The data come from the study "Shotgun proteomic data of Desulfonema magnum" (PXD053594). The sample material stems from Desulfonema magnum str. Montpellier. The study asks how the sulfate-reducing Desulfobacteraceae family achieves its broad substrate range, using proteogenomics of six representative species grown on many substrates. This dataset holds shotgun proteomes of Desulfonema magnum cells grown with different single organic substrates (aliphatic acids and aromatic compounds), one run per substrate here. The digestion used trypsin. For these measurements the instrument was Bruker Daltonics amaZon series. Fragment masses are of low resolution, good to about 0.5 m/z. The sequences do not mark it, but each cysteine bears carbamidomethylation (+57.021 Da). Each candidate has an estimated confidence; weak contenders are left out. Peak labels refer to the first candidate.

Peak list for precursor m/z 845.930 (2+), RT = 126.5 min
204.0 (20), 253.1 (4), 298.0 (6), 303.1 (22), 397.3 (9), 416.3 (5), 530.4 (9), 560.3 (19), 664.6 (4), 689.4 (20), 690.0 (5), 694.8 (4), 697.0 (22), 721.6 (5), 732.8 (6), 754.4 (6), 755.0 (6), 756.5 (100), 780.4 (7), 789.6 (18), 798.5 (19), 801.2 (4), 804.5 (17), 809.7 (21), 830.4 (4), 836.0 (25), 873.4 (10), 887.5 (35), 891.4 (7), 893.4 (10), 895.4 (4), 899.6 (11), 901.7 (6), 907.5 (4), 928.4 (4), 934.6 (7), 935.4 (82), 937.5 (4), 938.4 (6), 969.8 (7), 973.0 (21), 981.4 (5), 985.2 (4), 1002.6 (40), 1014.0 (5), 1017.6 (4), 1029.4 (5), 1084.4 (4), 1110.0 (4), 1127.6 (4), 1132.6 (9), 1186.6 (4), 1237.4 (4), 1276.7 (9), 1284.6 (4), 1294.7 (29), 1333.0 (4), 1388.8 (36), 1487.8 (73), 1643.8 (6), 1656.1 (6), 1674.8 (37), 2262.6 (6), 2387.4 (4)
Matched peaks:
y2 204.0
y3 303.1
b4 397.3
y4 416.3
y5 530.4
b5 560.3
b6 689.4
y7 756.5
b7 804.5
y8 887.5
a8 907.5
b8 935.4
y9 1002.6
y11-H2O 1276.7
y11 1294.7
b12 1388.8
b13 1487.8
Leading candidate: AILVYEDMPENIVGK, probability 99%
Mods: none
Monoisotopic mass: 1689.8648 Da
Share of listed intensity explained: 58%
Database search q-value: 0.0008
From protein: CBS domain-containing protein (dnm_014110, A0A975BH42)
Protein's organism: Desulfonema magnum
Measured neutral mass: 1689.845 Da
Residues whose order the peaks leave open: A1-V4, P9-E10, G14-K15